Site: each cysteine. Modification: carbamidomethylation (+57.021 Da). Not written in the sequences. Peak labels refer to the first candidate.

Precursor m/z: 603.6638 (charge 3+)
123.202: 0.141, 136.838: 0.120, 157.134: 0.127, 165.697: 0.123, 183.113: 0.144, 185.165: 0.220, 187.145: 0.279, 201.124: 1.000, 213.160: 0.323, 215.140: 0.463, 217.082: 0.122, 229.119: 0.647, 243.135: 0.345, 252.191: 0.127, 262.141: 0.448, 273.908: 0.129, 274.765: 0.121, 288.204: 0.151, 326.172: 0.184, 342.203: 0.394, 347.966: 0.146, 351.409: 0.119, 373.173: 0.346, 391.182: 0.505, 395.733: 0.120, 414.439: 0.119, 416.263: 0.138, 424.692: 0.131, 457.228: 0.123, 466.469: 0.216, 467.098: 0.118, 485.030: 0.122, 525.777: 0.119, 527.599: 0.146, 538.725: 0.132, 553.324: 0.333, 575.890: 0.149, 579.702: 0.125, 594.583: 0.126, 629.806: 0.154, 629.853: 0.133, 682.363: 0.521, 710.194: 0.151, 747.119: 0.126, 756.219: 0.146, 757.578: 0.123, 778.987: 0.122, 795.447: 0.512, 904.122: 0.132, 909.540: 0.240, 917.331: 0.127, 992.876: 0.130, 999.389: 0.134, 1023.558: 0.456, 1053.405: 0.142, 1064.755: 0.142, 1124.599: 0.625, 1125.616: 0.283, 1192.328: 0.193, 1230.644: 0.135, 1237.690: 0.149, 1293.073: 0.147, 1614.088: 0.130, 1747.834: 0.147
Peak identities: none made
Sequence: none found
Neutral mass: 1807.970 Da

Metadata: The analysed material came from Homo sapiens. Experimental condition: clinical group: histologically normal; time: adult; material: liver; extract: basic reversed-phase peptide fractionation; method: basic reversed-phase fractionation, LTQ Orbitrap Elite; fraction: 01. The peptides result from digestion with trypsin. Frag. method: HCD.